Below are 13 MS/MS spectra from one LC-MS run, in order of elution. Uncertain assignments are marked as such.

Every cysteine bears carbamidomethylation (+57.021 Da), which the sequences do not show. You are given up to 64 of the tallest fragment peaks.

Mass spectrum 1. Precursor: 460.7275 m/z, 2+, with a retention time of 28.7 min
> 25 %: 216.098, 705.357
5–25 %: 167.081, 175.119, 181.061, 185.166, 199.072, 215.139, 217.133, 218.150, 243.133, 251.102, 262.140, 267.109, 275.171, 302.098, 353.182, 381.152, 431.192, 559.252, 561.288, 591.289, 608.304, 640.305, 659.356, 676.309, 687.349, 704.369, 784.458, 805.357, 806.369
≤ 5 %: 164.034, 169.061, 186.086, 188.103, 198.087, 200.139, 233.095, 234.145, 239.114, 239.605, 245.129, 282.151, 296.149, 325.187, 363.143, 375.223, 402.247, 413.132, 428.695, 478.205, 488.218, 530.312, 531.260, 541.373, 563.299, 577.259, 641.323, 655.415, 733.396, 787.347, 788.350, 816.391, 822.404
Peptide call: SQPFGEGAK, 95%
Fragment matches: 705.36 is y7; 216.10 is b2; 353.18 is y7++; 608.30 is y6; 218.15 is y2; 275.17 is y3; 199.07 is b2-NH3; 431.19 is internal-PFGE; 217.13 is internal-PF-CO; 687.35 is y7-H2O; 559.25 is internal-PFGEGA; 188.10 is a2; 200.14 is y2-H2O; 245.13 is internal-PF; 816.39 is y8-NH3; 198.09 is b2-H2O; 488.22 is internal-PFGEG

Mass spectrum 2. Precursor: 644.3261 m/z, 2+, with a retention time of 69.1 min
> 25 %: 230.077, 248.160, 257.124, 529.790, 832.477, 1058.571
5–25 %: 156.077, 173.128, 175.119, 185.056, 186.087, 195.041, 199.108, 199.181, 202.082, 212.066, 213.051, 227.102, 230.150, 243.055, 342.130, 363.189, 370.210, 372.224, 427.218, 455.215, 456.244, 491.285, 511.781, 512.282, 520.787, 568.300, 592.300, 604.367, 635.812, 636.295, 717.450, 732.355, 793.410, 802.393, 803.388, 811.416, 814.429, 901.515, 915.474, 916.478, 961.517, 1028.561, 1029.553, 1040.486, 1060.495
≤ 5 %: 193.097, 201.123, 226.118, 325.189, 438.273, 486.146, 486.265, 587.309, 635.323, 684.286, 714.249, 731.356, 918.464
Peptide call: DNPEDIIKDTK, 99%
Fragment matches: 529.79 is y9++; 248.16 is y2; 1058.57 is y9; 832.48 is y7; 230.08 is b2; 342.13 is internal-PED; 227.10 is internal-PE; 604.37 is y5; 961.52 is y8; 363.19 is y3; 1040.49 is b9; 491.29 is y4; 213.05 is b2-NH3; 717.45 is y6; 455.22 is internal-PEDI; 202.08 is a2; 199.11 is internal-PE-CO; 212.07 is b2-H2O; 230.15 is y2-H2O; 520.79 is y9-H2O++; 635.81 is precursor-NH3++; 568.30 is internal-PEDII; 684.29 is b6; 635.32 is precursor-H2O++

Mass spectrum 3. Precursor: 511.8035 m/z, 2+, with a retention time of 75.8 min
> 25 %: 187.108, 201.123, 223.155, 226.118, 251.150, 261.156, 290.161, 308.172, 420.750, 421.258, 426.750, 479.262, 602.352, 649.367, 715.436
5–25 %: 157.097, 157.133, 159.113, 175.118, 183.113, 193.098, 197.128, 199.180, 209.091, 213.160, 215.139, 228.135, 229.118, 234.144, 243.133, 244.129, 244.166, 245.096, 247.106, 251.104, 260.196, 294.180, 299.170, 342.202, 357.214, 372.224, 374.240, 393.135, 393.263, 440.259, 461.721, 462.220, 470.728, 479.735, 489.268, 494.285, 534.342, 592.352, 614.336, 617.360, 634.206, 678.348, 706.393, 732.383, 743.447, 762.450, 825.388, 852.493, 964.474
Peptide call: GIHIIDLNK, 99%
Fragment matches: 426.75 is y7++; 308.17 is b3; 715.44 is y6; 602.35 is y5; 290.16 is b3-H2O; 201.12 is internal-ID-CO; 649.37 is b6; 223.16 is internal-IH-CO; 261.16 is y2; 251.15 is internal-IH; 479.26 is internal-HIID; 421.26 is b4; 374.24 is y3; 852.49 is y7; 229.12 is internal-ID; 244.13 is y2-NH3; 489.27 is y4; 342.20 is internal-IID; 762.45 is b7; 534.34 is b5; 393.26 is a4; 357.21 is y3-NH3; 228.14 is internal-LN

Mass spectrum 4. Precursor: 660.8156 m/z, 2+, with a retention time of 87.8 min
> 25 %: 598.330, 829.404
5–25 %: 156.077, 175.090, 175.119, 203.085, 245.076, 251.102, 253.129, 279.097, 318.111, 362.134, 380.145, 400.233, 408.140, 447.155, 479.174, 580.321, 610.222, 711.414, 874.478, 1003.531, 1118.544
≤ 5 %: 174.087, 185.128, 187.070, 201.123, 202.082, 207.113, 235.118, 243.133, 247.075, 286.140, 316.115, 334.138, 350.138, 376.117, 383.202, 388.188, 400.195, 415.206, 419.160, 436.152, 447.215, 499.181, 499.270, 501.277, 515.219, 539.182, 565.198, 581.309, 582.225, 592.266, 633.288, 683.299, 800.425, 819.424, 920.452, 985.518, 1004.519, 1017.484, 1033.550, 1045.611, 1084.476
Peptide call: AMDEYIPTPQR, 99%
Fragment matches: 598.33 is y5; 711.41 is y6; 1118.54 is y9; 874.48 is y7; 408.14 is internal-DEY; 245.08 is internal-DE; 175.09 is a2; 610.22 is b5; 447.16 is b4; 1003.53 is y8; 318.11 is b3; 580.32 is y5-H2O; 203.09 is b2; 175.12 is y1; 400.23 is y3; 582.23 is a5; 419.16 is a4; 383.20 is y3-NH3; 539.18 is internal-MDEY; 376.12 is internal-MDE; 247.08 is internal-MD; 581.31 is y5-NH3; 985.52 is y8-H2O; 501.28 is y4

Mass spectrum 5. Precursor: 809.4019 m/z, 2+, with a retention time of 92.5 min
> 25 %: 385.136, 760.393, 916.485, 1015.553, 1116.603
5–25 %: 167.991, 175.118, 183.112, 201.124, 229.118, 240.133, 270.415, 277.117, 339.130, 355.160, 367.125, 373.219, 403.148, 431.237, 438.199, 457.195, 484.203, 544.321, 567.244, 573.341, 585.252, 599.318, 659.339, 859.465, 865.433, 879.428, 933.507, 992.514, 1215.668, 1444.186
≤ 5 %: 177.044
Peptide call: EDGTVTVGVTDIGQAR, 90%
Fragment matches: 916.49 is y9; 1116.60 is y11; 1015.55 is y10; 385.14 is b4-H2O; 760.39 is y7; 544.32 is y5; 859.47 is y8; 1215.67 is y12; 585.25 is b6-H2O; 484.20 is b5-H2O; 175.12 is y1; 431.24 is y4; 229.12 is internal-DI; 659.34 is y6; 183.11 is internal-TV-H2O; 403.15 is b4; 201.12 is internal-TV

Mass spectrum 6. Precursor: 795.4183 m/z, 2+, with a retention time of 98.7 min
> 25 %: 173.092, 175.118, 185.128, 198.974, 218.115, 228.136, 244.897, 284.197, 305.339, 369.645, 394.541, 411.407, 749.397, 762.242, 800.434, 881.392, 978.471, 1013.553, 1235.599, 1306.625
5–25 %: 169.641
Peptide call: LAVAGTVNDLSVM(+15.99)GAR, 90%
Fragment matches: 185.13 is b2; 978.47 is y9; 1306.63 is y13; 284.20 is b3; 1235.60 is y12; 175.12 is y1; 749.40 is y7; 228.14 is internal-VAG

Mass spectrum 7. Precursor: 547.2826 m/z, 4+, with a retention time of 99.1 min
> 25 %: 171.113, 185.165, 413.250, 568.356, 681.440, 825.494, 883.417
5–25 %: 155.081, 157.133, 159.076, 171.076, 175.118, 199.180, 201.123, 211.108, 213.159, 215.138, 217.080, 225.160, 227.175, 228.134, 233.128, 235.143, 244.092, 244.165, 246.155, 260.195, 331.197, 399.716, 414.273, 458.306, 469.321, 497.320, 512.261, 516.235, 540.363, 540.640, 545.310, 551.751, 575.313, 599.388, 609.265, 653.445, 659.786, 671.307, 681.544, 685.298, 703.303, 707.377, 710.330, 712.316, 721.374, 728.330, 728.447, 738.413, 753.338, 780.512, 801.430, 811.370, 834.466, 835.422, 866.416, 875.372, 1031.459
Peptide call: RGLGIAIVSTDAGVM(+15.99)TDHEAR selected as M+1, 99%
Fragment matches: 568.36 is b6; 681.44 is b7; 703.30 is y13++; 551.75 is y10++; 497.32 is b5; 653.45 is a7; 516.24 is y9++; 175.12 is y1; 811.37 is y7-CH4SO; 875.37 is y7; 728.33 is y6; 246.16 is y2; 609.27 is y11++; 780.51 is b8; 540.36 is a6; 228.13 is internal-GLG; 512.26 is y4; 659.79 is y12++; 1031.46 is y9; 244.09 is internal-DAG; 671.31 is y13-CH4SO++; 710.33 is y6-H2O

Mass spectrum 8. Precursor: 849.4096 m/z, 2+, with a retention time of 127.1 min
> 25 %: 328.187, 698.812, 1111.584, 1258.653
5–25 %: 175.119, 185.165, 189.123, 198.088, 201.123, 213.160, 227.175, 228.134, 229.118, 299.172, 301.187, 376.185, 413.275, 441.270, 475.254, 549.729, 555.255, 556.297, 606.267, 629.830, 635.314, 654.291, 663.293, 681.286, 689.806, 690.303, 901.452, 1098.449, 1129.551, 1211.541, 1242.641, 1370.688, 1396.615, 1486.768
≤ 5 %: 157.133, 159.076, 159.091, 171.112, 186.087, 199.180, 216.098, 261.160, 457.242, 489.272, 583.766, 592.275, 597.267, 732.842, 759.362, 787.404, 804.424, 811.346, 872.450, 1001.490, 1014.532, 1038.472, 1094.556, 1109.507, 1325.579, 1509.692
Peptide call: GTEPHITCSDLNAILG, 80%
Fragment matches: 698.81 is b13++; 1396.62 is b13; 1098.45 is b10; 690.30 is b13-NH3++; 689.81 is b13-H2O++; 663.29 is b12++; 1211.54 is b11; 189.12 is y2; 606.27 is b11++; 299.17 is internal-LNA; 549.73 is b10++; 635.31 is b6; 654.29 is b12-H2O++; 1325.58 is b12; 1509.69 is b14; 597.27 is b11-H2O++; 171.11 is y2-H2O; 159.08 is b2

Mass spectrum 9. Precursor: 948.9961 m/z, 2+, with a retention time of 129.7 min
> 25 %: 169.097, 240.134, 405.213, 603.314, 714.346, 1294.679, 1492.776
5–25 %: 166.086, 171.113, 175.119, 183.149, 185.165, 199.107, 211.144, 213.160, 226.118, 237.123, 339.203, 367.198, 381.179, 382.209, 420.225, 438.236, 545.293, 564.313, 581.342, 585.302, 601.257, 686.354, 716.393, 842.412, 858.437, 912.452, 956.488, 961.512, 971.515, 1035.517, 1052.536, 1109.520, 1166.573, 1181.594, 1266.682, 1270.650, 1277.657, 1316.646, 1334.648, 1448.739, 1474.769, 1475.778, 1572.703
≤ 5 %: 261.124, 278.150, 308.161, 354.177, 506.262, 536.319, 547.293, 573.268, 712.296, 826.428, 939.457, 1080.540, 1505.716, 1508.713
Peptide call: KNPIQPGPEGYIPTPAAF, 99%
Fragment matches: 405.21 is y4; 1294.68 is b12; 240.13 is internal-PAA; 603.31 is y6; 169.10 is internal-PA; 1492.78 is b14; 581.34 is b5; 1316.65 is y13; 1181.59 is b11; 438.24 is internal-PTPAA; 367.20 is internal-PTPA; 564.31 is b5-NH3; 339.20 is internal-PIQ; 199.11 is internal-PT; 601.26 is internal-PGPEGY; 237.12 is y2; 183.15 is internal-PI-CO; 1277.66 is b12-NH3; 1475.78 is b14-H2O isotope; 1266.68 is a12; 1474.77 is b14-H2O; 585.30 is y6-H2O; 171.11 is internal-PT-CO; 716.39 is y7; 211.14 is internal-PI; 166.09 is y1; 381.18 is internal-PGPE; 226.12 is b2-NH3; 961.51 is b9; 506.26 is y5; 308.16 is y3

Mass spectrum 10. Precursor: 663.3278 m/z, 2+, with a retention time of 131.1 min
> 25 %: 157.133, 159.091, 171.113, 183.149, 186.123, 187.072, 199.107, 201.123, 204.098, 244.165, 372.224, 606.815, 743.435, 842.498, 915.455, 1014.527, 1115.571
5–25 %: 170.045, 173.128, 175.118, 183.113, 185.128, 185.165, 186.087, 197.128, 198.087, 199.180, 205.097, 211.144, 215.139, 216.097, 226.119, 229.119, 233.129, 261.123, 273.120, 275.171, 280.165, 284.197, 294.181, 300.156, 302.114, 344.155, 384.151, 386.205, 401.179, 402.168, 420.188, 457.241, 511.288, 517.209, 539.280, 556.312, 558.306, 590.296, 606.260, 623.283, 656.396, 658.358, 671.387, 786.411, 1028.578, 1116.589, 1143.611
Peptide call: VALSNAFGFGGTNA, 85%
Fragment matches: 171.11 is b2; 204.10 is y2; 187.07 is y2-NH3; 539.28 is b6-NH3; 402.17 is y5-NH3; 556.31 is b6; 284.20 is b3; 401.18 is y5-H2O; 186.09 is y2-H2O; 623.28 is y7; 344.16 is y4-H2O; 606.26 is y7-NH3

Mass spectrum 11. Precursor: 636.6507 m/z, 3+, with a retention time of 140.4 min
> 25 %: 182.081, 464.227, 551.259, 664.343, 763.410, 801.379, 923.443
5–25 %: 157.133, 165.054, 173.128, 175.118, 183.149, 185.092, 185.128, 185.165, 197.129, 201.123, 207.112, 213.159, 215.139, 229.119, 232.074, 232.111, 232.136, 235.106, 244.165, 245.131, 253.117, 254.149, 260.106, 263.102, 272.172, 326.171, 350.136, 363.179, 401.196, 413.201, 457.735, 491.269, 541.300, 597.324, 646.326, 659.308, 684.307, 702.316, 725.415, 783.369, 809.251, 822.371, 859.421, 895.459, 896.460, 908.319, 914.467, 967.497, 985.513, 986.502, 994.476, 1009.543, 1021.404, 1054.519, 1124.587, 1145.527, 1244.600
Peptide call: EMKPSEVLACVLSTMGR, 99%
Fragment matches: 664.34 is y6; 551.26 is y5; 923.44 is y8; 763.41 is y7; 801.38 is b7; 464.23 is y4; 783.37 is b7-H2O; 994.48 is y9; 896.46 is b8-H2O; 235.11 is b4-NH3++; 413.20 is internal-PSEV; 185.17 is internal-VL-CO; 201.12 is internal-LS; 232.11 is internal-CV-CO; 175.12 is y1; 914.47 is b8; 702.32 is b6; 684.31 is b6-H2O; 260.11 is internal-CV; 967.50 is b9-H2O; 157.13 is internal-LA-CO; 1145.53 is b10; 173.13 is internal-LS-CO; 232.07 is internal-AC; 213.16 is internal-VL; 363.18 is y3; 597.32 is internal-PSEVLA; 185.13 is internal-LA; 457.74 is b8++; 185.09 is internal-PS; 401.20 is b7++; 229.12 is internal-EV; 646.33 is y6-H2O; 232.14 is y2; 1244.60 is b11

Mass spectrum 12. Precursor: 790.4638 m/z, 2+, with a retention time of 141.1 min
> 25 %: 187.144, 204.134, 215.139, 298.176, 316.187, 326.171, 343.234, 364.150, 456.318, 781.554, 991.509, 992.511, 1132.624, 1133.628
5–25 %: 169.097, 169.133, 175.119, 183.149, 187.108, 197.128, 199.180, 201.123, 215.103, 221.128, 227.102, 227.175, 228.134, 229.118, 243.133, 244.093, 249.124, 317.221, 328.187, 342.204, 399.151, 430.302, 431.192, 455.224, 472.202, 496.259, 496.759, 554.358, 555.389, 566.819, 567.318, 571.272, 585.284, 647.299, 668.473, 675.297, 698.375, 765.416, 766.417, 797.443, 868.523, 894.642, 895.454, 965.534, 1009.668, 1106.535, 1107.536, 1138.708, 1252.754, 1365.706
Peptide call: VDLNEDILLVIPVK, 90%
Fragment matches: 343.23 is y3; 456.32 is y4; 781.55 is y7; 215.10 is b2; 1009.67 is y9; 1252.75 is y11; 668.47 is y6; 1138.71 is y10; 894.64 is y8; 187.11 is a2; 472.20 is internal-DLNE; 555.39 is y5; 571.27 is b5; 328.19 is b3; 342.20 is internal-DIL

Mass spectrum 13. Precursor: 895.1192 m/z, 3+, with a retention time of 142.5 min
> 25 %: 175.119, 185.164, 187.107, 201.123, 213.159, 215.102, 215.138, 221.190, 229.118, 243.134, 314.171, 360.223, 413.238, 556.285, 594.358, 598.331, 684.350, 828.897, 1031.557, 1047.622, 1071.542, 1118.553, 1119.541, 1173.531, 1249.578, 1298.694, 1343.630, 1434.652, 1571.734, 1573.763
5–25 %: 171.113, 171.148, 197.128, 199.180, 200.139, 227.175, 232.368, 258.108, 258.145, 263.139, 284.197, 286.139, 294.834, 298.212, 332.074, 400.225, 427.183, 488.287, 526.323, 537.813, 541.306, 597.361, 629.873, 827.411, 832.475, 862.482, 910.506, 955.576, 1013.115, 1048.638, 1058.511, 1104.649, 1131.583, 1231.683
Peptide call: DVVVIAGDGATIDIGLDCTLQSFFR selected as M+1, 99%
Fragment matches: 314.17 is b3; 1343.63 is y11; 413.24 is b4; 215.10 is b2; 175.12 is y1; 1173.53 is y9; 187.11 is a2; 1571.73 is y13; 684.35 is y5; 556.29 is y4; 526.32 is b5; 1058.51 is y8; 284.20 is internal-VIA; 286.14 is internal-DIG; 298.21 is internal-VVV; 597.36 is b6

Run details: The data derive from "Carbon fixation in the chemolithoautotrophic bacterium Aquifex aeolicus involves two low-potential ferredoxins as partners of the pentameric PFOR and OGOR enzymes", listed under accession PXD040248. Material from Aquifex aeolicus was analysed. Experimental condition: strain: VF5; material: cells; medium: SME mineral medium with thiosulfate under H2/CO2; time: late exponential phase; extract: total protein extract (5% SDS), S-Trap digestion. The enzyme used for digestion was trypsin. Instrument: Q Exactive (fragmentation by HCD).